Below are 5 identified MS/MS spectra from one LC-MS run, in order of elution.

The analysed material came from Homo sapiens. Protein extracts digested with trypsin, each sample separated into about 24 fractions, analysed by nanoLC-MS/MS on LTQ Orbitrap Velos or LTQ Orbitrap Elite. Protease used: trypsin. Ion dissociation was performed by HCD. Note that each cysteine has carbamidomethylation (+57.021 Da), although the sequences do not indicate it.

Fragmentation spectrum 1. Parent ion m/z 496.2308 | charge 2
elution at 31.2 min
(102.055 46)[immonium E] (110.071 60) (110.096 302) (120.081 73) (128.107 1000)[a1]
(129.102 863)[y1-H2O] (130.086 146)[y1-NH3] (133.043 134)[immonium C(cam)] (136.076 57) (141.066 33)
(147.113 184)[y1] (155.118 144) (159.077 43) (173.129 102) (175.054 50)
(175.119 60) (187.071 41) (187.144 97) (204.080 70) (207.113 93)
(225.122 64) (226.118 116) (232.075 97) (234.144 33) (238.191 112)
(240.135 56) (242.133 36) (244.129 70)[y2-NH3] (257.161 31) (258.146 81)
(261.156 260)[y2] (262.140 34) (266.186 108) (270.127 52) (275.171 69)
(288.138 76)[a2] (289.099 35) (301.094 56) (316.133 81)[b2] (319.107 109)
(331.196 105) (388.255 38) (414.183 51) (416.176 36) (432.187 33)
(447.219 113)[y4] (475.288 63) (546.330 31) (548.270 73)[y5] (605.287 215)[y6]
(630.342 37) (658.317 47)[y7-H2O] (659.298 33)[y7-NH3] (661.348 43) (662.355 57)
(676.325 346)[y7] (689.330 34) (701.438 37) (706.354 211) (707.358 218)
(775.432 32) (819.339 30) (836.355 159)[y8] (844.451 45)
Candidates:
- [Acetyl]-LCAGTGENK, 99%

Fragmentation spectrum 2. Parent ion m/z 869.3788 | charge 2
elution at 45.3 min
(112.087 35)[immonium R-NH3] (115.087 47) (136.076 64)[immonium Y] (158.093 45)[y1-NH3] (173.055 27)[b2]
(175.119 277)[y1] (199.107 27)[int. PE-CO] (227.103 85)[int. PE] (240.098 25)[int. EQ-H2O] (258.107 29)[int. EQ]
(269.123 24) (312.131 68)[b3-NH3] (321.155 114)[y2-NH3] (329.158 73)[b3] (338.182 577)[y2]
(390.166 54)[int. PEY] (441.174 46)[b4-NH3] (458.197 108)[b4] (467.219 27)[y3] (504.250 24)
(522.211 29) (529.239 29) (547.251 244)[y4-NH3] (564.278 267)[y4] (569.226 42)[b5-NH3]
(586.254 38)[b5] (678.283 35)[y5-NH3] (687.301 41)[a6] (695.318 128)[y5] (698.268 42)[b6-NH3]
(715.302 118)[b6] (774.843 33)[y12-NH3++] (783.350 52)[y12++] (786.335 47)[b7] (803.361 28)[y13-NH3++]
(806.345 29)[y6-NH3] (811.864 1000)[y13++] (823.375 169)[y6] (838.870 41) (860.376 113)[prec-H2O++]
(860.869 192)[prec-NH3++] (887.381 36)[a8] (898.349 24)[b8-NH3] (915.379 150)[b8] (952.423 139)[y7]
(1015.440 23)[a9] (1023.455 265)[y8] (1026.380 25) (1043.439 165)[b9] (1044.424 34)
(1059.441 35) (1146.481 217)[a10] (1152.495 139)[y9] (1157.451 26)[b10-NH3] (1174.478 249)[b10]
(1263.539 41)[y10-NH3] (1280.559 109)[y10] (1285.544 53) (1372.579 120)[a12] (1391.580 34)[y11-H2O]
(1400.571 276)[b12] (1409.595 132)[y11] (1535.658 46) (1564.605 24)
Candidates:
- DGREQEAEQMPEYR, 99%

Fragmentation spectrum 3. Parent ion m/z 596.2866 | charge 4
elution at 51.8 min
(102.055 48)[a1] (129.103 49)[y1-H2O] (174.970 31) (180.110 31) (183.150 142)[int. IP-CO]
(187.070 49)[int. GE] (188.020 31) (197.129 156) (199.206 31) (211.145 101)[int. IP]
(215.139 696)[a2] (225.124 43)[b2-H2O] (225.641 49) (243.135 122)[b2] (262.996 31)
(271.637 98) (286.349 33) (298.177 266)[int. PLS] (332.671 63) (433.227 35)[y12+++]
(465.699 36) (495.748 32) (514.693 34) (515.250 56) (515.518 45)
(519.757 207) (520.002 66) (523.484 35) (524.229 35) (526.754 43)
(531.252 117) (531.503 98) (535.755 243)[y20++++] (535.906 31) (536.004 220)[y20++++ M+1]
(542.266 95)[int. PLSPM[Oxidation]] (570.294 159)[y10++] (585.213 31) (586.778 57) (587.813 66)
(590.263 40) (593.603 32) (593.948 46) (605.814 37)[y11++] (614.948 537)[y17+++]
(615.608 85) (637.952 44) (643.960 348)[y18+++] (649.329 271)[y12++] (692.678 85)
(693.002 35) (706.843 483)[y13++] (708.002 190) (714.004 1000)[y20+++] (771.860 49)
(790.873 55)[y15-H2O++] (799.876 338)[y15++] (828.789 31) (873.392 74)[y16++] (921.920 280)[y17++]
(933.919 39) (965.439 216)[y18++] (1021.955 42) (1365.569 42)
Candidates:
- EIPLSPM[Oxidation]GEDSAPRDADTLHSK, 90%

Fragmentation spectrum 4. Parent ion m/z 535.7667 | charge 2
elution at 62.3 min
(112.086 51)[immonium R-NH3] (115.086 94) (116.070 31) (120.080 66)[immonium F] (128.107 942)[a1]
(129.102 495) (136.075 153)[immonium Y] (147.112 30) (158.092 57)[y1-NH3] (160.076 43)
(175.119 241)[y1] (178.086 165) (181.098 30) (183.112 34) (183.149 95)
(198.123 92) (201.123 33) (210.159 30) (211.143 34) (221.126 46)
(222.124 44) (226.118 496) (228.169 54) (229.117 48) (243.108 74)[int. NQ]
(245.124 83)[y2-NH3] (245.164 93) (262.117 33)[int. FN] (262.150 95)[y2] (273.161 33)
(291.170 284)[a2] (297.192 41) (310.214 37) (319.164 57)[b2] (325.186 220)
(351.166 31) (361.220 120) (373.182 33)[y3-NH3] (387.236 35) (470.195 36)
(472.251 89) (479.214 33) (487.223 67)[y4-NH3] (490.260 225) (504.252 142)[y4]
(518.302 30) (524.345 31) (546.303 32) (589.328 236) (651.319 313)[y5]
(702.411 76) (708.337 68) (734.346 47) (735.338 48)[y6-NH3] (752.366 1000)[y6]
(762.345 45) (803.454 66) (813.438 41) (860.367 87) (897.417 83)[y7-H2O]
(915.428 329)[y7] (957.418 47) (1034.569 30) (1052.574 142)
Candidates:
- [Acetyl]-IYTFNQSR, 99%

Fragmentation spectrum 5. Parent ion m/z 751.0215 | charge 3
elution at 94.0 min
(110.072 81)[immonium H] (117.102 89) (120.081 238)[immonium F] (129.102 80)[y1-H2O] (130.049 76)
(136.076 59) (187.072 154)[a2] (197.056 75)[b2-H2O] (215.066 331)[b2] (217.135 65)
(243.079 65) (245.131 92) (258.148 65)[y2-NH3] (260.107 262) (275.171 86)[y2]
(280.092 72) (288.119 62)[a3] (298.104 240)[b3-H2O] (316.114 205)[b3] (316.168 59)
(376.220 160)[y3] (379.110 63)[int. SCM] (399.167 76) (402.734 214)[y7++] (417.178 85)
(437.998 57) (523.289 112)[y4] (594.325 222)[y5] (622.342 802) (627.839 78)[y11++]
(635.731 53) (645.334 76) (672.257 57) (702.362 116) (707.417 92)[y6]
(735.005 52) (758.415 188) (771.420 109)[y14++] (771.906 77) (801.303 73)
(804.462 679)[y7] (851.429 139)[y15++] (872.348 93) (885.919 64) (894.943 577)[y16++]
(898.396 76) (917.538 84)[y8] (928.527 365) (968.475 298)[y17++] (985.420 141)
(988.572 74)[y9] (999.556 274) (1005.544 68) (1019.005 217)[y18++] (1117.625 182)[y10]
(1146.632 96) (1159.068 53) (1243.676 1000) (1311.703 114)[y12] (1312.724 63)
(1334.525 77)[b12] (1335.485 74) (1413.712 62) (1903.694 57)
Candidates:
- [Acetyl]-GDTFSCMVGHEALPLAFTQK, 99%